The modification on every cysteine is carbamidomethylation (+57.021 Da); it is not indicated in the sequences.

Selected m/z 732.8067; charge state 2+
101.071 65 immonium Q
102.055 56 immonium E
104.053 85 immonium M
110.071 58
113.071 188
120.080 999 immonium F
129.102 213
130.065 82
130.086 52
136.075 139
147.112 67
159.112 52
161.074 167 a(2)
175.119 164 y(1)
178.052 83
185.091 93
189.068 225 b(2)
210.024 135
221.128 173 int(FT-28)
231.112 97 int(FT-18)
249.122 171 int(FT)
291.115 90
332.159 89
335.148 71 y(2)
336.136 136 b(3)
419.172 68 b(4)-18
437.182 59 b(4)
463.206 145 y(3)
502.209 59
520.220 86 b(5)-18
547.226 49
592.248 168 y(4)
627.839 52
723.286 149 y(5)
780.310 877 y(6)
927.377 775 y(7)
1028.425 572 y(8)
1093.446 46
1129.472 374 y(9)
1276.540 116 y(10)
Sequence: GMFTTFGMEQCR
Certainty: very strong
Other candidates: n/a
PTMs: only the fixed ones
Elemental formula: C61H93N17O19S3
Calculated mass: 1463.5996 Da
Precursor error: -0.5 ppm
Cleavages seen: 10 of 11
Protein: U2 small nuclear ribonucleoprotein auxiliary factor 35 kDa subunit-related protein 2 (Zrsr2, Q62377)
Species: Mus musculus
Measured neutral mass: 1463.599 Da

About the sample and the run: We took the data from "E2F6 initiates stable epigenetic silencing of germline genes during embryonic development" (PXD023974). The sample was sourced from Mus musculus. Conditions of this sample: strain: E14TG2a embryonic stem cells; material: nuclear extract; genotype: 3xHA-E2F6 expressing; treatment: anti-HA immunoprecipitation. The mass spectrometer was Q Exactive Plus.